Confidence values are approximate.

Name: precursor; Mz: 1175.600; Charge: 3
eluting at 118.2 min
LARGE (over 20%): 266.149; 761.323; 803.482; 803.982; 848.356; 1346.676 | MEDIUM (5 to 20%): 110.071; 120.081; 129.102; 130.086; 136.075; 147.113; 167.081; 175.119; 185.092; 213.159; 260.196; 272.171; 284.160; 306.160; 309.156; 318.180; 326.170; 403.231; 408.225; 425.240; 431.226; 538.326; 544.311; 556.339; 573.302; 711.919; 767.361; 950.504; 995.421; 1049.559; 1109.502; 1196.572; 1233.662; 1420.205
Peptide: AAPSVFIFPPSDEQLKSGTASVVC[+57.0215]LLNNFYPR (weak)
Measured neutral mass: 3523.778 Da
Assignments: 120.081 Imm-F, 136.075 Imm-Y, 175.119 y1, 266.149 int PSV-H2O, 272.171 y2, 284.160 int PSV, 309.156 b4-H2O, 408.225 b5-H2O, 431.226 int PSVF, 544.311 int PSVFI, 573.302 b6, 1346.676 y24(2+), 1420.205 y25(2+)

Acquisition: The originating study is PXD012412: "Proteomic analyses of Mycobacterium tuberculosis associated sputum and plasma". The study covers Mycobacterium tuberculosis and Homo sapiens. Experimental condition: extract: FASP tryptic digest. Proteolysis was carried out with trypsin. Mass spectrometer Q Exactive, fragmentation HCD.